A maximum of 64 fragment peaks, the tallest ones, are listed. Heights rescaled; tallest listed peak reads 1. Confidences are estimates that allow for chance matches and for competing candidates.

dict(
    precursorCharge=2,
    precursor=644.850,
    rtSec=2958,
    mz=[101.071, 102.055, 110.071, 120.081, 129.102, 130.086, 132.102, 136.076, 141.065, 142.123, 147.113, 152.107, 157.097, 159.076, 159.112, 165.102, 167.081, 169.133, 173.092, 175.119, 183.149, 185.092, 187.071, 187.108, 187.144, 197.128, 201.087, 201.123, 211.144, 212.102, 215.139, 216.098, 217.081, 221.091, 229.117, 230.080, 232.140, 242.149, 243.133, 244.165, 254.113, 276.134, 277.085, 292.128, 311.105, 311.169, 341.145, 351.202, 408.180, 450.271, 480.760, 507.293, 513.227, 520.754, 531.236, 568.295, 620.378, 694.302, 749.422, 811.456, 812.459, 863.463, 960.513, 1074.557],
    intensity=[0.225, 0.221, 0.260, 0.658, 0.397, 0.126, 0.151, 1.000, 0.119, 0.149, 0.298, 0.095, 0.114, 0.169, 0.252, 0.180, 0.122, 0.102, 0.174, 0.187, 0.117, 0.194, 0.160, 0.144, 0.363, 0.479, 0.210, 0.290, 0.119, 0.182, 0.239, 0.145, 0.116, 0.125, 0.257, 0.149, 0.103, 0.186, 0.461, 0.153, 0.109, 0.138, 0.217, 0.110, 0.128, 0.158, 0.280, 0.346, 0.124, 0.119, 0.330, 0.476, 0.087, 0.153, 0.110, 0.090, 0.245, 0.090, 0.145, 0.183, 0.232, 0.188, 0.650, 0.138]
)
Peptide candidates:
- LTNPNEIGVGFK, probability 0.99
Chemical formula: C58H93N15O18
Monoisotopic mass: 1287.6823 Da
Share of listed intensity explained: 42%
Bonds covered: 9 of 11
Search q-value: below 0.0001
Organism: Drosophila melanogaster
Residues whose order the peaks leave open: L1-T2, G10-F11
Peak labels: immonium E (102.055), immonium F (120.081), y1-H2O (129.102), y1-NH3 (130.086), y1 (147.113), a2 (187.144), b2-H2O (197.128), b2 (215.139), b3-H2O (311.169), internal PNE (341.145), y3 (351.202), y4 (450.271), y9++ (480.760), y5 (507.293), y6 (620.378), y7 (749.422), y8 (863.463), y9 (960.513), y10 (1074.557)

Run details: Organism(s): Drosophila melanogaster. The sample was digested using trypsin. Measured on Q Exactive (HCD).